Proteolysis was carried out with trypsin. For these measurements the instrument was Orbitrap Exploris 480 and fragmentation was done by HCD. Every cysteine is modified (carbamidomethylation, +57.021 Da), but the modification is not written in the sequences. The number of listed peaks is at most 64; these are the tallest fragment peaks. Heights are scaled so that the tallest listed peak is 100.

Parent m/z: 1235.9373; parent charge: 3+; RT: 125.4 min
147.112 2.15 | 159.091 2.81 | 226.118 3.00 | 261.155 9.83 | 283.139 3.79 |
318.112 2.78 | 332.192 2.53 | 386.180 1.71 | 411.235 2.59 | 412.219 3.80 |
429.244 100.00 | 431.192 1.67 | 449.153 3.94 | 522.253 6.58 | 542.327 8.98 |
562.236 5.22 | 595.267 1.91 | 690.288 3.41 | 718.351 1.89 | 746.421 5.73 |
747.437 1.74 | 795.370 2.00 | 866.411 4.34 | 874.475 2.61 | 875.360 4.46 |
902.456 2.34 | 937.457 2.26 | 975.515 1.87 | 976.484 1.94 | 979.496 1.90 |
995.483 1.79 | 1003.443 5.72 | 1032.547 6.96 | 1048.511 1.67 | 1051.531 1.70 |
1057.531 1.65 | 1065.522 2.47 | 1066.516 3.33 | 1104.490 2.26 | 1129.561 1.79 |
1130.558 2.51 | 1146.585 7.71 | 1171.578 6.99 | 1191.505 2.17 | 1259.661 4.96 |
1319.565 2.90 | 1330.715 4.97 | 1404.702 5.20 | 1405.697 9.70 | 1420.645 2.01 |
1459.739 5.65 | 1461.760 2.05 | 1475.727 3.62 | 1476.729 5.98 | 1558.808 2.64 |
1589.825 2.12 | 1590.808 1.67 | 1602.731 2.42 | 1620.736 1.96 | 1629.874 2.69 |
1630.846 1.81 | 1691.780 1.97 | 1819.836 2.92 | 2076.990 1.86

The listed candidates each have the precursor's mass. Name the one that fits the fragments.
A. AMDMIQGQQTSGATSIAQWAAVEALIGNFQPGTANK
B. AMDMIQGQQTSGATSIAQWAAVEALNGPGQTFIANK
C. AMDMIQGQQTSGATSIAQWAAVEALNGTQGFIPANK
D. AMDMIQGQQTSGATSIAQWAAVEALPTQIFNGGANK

Option C.

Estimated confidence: secure
Annotated peaks: y1 147.112 | immonium W 159.091 | y2 261.155 | int. PAN 283.139 | b3 318.112 | y3 332.192 | int. AQW 386.180 | y4-H2O 411.235 | y4-NH3 412.219 | y4 429.244 | b4 449.153 | y5 542.327 | b5 562.236 | b6 690.288 | y7 746.421 | y8 874.475 | b8 875.360 | y9 975.515 | b9 1003.443 | y10 1032.547 | b10 1104.490 | y11-NH3 1129.561 | y11-NH3 isotope 1130.558 | y11 1146.585 | b11 1191.505 | y12 1259.661 | b13 1319.565 | y13 1330.715 | b14 1420.645 | y14 1459.739 | y15 1558.808 | b16-H2O 1602.731 | b16 1620.736 | y16 1629.874 | b17 1691.780 | b18 1819.836
Probable second peptide in the scan: GAPLGPDDGTIAPWAALACLPYDK/2 at m/z 1235.11, with b3 226.118 | y4 522.253 | y6 795.370 | y7 866.411 | y8 979.496 | b12 1065.522 | y12 1404.702 | y13 1475.727